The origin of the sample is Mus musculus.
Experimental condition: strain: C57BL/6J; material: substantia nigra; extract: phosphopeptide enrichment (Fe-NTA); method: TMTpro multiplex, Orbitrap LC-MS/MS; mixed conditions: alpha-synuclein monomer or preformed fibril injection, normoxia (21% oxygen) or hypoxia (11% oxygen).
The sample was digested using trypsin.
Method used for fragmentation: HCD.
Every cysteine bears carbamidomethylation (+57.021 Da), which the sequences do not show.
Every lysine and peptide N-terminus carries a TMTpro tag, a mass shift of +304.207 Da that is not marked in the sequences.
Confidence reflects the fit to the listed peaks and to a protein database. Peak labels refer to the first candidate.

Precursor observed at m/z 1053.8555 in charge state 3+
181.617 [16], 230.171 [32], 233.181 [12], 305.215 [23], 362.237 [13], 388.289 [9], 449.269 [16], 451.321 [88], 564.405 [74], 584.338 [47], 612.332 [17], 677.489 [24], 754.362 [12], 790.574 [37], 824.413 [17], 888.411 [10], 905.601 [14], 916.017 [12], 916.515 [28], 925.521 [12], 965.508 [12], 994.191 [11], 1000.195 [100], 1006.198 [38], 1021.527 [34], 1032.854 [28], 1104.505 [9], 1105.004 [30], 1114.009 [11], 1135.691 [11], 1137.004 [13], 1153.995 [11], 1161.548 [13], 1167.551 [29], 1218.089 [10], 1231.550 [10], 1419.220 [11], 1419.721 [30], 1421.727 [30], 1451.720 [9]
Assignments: y1 451.321, y2 564.405, y3 677.489, y4 790.574, y5 905.601, y7 1135.691, b1 362.237, b2 449.269, b3 612.332, b5 888.411, b8 1231.550, y13-H3PO4++ 916.017, b5-CH4SO 824.413, b8-CH4SO 1167.551, a3 584.338, intact tag 305.215
Call: GSYM[+15.9949]EVEDNRS[+79.9663]QVETEDLILK - 0.95
Modifications: oxidation on M4 and phosphorylation on S11
Formula: C119[13C]14H218N29[15N]4O50PS
Precursor error: +3.4 ppm
Intensity explained: 46%
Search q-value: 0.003
From protein: Aquaporin-4 (Aqp4, P55088)
Precursor neutral mass: 3158.545 Da
Order not fixed by the main ion series: M4-E5, V6-D8, N9-E14, T15-E16